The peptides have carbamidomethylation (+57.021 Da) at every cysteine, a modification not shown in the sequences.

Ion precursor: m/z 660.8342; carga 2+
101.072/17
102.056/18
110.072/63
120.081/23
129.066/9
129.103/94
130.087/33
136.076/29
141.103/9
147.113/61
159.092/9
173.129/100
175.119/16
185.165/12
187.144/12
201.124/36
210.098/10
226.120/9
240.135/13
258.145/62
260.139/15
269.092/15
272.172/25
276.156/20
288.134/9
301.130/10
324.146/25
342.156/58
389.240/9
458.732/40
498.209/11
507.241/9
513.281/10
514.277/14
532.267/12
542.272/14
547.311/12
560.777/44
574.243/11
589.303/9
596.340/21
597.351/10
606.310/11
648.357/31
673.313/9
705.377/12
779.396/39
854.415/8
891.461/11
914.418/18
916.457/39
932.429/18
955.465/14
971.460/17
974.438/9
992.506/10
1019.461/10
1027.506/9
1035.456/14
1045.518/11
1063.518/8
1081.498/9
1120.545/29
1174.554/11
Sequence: SIGFHMTGTLEK
Probability: 99%
Other candidates: n/a
PTMs: none | Molecular formula: C58H93N15O18S | Precursor error: -0.4 ppm | Protein match: Alpha-actinin-1-like (LOC116297027, A0A6P8HXB0) | Neutral mass: 1319.654 Da
Peak assignments: 102.056: immonium E, 110.072: immonium H, 120.081: immonium F, 129.103: y1-H2O, 130.087: y1-NH3, 147.113: y1, 173.129: a2, 201.124: b2, 240.135: b3-H2O, 258.145: b3, 276.156: y2, 342.156: int GFH, 389.240: y3, 458.732: y8++, 514.277: a5, 532.267: y9++, 542.272: b5, 547.311: y5, 560.777: y10++, 648.357: y6, 673.313: b6, 779.396: y7, 914.418: b9-H2O, 916.457: y8, 932.429: b9, 1027.506: b10-H2O, 1045.518: b10, 1063.518: y9, 1120.545: y10, 1174.554: b11

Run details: Sample species: Actinia fragacea. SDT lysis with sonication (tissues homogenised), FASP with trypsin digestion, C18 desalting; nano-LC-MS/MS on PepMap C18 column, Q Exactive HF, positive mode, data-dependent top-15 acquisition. Conditions of this sample: extract: SDT buffer protein extract, trypsin digest. Digestion: trypsin. Spectra were recorded on Q Exactive HF using HCD fragmentation.